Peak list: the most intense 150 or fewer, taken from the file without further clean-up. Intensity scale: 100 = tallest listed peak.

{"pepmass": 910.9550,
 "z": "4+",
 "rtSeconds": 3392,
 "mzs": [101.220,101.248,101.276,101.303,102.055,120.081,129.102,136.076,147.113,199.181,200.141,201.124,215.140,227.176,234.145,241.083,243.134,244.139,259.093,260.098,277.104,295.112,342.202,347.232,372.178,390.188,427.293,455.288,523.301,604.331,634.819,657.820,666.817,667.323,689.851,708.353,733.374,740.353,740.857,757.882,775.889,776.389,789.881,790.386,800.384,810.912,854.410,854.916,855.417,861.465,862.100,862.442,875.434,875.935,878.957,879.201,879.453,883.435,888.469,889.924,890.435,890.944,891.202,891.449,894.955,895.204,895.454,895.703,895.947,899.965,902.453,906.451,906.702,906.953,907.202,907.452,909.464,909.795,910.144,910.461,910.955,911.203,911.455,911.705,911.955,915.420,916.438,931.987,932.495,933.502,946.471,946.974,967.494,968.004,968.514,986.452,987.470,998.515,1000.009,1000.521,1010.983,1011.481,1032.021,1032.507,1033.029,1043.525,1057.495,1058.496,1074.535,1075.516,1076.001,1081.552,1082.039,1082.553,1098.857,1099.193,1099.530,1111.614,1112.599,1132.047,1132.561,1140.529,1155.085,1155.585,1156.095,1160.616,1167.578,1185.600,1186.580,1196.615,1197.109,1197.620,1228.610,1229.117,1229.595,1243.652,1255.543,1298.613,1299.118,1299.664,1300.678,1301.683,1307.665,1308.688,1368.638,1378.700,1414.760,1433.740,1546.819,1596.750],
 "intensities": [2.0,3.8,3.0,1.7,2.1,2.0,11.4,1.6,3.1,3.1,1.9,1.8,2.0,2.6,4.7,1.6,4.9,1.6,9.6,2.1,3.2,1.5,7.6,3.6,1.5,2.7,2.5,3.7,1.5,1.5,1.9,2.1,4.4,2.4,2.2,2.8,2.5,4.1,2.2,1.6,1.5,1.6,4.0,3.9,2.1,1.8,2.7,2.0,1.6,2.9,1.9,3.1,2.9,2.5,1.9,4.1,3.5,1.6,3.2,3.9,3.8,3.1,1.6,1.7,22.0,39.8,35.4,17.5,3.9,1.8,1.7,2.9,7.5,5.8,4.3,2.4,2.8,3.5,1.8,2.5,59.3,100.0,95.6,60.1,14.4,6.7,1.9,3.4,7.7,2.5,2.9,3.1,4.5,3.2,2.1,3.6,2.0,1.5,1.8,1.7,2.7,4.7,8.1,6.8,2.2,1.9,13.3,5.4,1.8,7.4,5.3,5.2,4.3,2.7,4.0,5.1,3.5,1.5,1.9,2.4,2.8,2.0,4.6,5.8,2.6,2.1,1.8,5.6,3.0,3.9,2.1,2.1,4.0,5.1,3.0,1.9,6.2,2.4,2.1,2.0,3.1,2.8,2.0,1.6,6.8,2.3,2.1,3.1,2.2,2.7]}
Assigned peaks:
102.055	Imm-E
120.081	Imm-F
129.102	y1-H2O
147.113	y1
234.145	y2
347.232	y3
372.178	internal LEE
523.301	y10++
604.331	y6
657.820	b13-H2O++
666.817	b13++
667.323	b13++ isotope
689.851	y13++
733.374	y7
740.353	b14++
740.857	b14++ isotope
789.881	b15++
790.386	b15++ isotope
800.384	b8
810.912	y15++
854.410	b16++
854.916	b16++ isotope
855.417	b16++ 2nd isotope
861.465	y8
862.100	y23+++
862.442	y23+++ isotope
875.434	y16++
875.935	y16++ isotope
889.924	b17++
894.955	parent-CH4SO++++
895.204	parent-CH4SO++++ isotope
895.454	parent-CH4SO++++ 2nd isotope
895.703	parent-CH4SO++++ 3rd isotope
906.451	parent-H2O++++
906.702	parent-NH3++++
906.953	parent-NH3++++ isotope
907.202	parent-NH3++++ 2nd isotope
907.452	parent-NH3++++ 3rd isotope
910.955	parent++++
911.203	parent++++ isotope
911.455	parent++++ 2nd isotope
911.705	parent++++ 3rd isotope
915.420	b9
931.987	y17++
932.495	y9
933.502	y9 isotope
946.471	b18++
946.974	b18++ isotope
967.494	y18++
968.004	y18++ isotope
986.452	b10
1010.983	b19++
1011.481	b19++ isotope
1032.021	y19++
1057.495	b11
1058.496	b11 isotope
1075.516	b20++
1081.552	y20++
1098.857	b31+++
1099.193	b31+++ isotope
1099.530	b31+++ 2nd isotope
1132.047	b21++
1155.085	y21++
1155.585	y21++ isotope
1156.095	y21++ 2nd isotope
1160.616	y11
1167.578	b22++
1185.600	b12
1228.610	y22++
1229.117	y22++ isotope
1243.652	y12-CH4SO
1298.613	b24++
1299.118	b24++ isotope
1307.665	y12
1378.700	y13
Best candidate: AGAERVSEDAAKM(ox)FVEALEEIAM(ox)DIAKEAADLSK
Confidence in the match: 99%
Chemical formula: C154H254N40O57S2
Calculated monoisotopic mass: 3639.7648 Da
Mass error: +7.2 ppm
Share of listed intensity explained: 75%
Source protein: Archaeal histone A (HMmA, Q6M085)
Observed mass: 3639.791 Da
Order not fixed by the main ion series: A1-E8, A29-D31

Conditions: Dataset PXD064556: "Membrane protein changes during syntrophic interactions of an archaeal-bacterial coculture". Species listed for the study: Nitratidesulfovibrio vulgaris str. Hildenborough and Methanococcus maripaludis S2. Experimental condition: treatment: monoculture; material: whole cells; medium: CCMA medium, anaerobic, 37 °C; time: stationary phase. Digestion enzyme: trypsin. Note that the data were acquired on Orbitrap Exploris 480 with HCD fragmentation.